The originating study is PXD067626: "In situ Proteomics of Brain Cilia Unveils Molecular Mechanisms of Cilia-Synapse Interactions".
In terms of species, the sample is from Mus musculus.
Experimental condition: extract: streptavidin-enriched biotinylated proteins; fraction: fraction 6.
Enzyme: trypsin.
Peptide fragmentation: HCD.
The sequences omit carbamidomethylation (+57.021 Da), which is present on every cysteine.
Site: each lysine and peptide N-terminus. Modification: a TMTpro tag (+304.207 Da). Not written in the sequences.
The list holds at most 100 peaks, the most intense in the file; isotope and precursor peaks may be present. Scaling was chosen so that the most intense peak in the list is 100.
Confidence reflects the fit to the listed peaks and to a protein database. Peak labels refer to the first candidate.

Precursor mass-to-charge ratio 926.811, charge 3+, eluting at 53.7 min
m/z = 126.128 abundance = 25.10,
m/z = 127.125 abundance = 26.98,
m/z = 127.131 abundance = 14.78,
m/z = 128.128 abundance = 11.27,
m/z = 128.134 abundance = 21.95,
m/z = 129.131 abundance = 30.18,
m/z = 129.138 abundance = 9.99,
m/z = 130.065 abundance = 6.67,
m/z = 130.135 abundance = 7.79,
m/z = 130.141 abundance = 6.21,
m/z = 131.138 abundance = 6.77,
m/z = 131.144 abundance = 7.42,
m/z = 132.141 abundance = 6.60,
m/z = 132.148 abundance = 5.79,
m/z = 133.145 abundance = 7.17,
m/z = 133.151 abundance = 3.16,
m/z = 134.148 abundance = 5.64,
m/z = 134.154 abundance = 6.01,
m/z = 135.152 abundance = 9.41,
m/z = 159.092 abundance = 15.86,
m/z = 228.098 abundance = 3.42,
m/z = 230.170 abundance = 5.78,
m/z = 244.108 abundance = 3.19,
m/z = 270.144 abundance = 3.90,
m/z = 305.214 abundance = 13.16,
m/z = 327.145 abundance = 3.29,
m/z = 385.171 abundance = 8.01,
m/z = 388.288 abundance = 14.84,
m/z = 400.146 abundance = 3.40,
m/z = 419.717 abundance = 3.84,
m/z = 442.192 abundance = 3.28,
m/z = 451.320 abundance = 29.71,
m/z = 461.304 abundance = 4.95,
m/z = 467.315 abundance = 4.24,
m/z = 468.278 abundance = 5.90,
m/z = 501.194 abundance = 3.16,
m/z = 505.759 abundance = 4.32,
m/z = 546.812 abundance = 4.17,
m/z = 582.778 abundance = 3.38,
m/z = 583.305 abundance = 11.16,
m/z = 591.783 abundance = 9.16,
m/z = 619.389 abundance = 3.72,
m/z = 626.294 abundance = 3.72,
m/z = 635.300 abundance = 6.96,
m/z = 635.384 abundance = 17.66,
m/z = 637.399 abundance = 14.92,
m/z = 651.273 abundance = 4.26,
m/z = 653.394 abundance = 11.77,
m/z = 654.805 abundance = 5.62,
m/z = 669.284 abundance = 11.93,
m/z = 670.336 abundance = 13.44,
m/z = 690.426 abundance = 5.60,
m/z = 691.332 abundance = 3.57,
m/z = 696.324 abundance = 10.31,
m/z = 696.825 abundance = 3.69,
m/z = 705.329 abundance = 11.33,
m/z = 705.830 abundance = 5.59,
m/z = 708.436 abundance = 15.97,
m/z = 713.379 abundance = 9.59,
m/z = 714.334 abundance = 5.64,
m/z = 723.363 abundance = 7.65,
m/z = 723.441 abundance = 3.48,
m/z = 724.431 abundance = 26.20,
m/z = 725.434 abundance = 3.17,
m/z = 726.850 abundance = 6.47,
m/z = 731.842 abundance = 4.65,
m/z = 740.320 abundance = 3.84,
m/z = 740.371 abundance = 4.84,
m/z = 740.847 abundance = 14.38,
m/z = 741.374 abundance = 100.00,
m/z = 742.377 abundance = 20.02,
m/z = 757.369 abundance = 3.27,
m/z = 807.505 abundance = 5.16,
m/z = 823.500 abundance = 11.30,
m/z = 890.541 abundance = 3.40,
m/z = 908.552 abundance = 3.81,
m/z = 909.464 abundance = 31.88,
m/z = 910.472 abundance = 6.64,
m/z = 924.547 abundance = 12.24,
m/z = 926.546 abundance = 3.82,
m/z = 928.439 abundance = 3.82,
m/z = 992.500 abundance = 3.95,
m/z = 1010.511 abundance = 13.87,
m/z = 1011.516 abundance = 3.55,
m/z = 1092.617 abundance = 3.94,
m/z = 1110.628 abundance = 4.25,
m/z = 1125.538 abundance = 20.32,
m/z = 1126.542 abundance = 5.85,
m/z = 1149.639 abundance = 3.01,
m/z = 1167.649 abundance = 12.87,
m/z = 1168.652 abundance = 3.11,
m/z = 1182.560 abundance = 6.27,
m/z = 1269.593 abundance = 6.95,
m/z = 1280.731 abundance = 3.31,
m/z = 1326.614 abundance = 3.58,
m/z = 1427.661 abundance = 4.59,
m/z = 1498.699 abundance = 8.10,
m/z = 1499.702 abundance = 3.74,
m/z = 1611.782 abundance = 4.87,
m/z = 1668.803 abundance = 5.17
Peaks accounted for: 451.320 -> y1 +K; 637.399 -> y2 +W; 708.436 -> y3 +A; 807.505 -> y4 +V; 908.552 -> y5 +T; 1110.628 -> y6 +W(+15.99); 1167.649 -> y7 +G; 1280.731 -> y8 +L; 468.278 -> b1 +Y; 583.305 -> b2 +D; 670.336 -> b3 +S; 741.374 -> b4 +A; 909.464 -> b6 +PA; 1010.511 -> b7 +T; 1125.538 -> b8 +D; 1182.560 -> b9 +G; 1269.593 -> b10 +S; 1326.614 -> b11 +G; 1427.661 -> b12 +T; 1498.699 -> b13 +A; 1611.782 -> b14 +L; 1668.803 -> b15 +G; 619.389 -> y2-18; 690.426 -> y3-18; 890.541 -> y5-18; 1092.617 -> y6-18; 546.812 -> y6-18^2+; 1149.639 -> y7-18; 723.363 -> b4-18; 992.500 -> b7-18; 713.379 -> a4; 270.144 -> internal PAT; 385.171 -> internal PATD; 442.192 -> internal PATDG; 159.092 -> Imm-W; 305.214 -> whole tag; 126.128 -> tag reporter; 127.125 -> tag reporter; 127.131 -> tag reporter; 128.128 -> tag reporter; 128.134 -> tag reporter; 129.131 -> tag reporter; 129.138 -> tag reporter; 130.135 -> tag reporter; 130.141 -> tag reporter; 131.138 -> tag reporter; 131.144 -> tag reporter; 132.141 -> tag reporter; 132.148 -> tag reporter; 133.145 -> tag reporter; 133.151 -> tag reporter; 134.148 -> tag reporter; 134.154 -> tag reporter; 135.152 -> tag reporter; 742.377 -> b4 isotope; 910.472 -> b6 isotope; 1011.516 -> b7 isotope; 1126.542 -> b8 isotope; 1168.652 -> y7 isotope; 1499.702 -> b13 isotope
Plausible peptides:
1. YDSAPATDGSGTALGW(+15.99)TVAWK - 0.70
Observed mass: 2777.411 Da